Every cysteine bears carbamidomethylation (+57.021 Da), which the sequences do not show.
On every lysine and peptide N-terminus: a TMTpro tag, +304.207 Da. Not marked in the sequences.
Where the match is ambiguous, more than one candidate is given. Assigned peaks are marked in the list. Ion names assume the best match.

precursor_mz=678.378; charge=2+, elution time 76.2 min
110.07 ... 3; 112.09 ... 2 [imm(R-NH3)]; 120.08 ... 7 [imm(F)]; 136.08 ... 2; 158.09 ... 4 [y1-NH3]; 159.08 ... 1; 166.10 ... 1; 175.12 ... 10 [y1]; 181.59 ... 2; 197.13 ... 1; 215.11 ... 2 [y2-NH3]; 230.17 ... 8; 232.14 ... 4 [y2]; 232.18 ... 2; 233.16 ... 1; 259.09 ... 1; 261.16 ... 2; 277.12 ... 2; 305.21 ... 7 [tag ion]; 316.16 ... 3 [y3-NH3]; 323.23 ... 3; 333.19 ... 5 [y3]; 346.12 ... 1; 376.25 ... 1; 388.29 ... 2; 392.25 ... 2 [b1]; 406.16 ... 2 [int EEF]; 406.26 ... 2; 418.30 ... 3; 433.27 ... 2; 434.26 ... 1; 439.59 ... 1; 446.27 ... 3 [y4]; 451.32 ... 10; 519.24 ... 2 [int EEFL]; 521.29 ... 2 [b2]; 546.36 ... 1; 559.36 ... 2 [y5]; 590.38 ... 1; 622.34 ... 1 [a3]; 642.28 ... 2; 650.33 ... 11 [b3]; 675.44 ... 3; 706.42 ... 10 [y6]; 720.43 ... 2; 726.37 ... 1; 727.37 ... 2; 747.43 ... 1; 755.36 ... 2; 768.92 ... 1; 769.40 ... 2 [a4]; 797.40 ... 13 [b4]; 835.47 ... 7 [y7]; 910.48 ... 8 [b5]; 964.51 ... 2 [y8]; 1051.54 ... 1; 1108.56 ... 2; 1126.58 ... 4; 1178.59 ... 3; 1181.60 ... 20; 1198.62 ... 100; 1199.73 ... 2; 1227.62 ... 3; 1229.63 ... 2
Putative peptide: SEEFLITGR
Probability correct: 99%
Modified residues: only the fixed ones; Theoretical neutral mass: 1354.7417 Da; Matched intensity: 35%; Cleavages seen: 8 of 8; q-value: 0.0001; Source protein: Metalloproteinase inhibitor 1 (Timp1, P12032); Location: 104-112; Protein's organism: Mus musculus; Observed mass: 1354.741 Da

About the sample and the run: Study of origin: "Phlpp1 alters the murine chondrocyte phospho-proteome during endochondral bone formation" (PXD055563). This one is from Mus musculus. Recorded for this sample: material: chondrocytes; extract: total protein (unenriched); fraction: 10. Digestion was done with trypsin. The spectra were recorded on Orbitrap Fusion Lumos.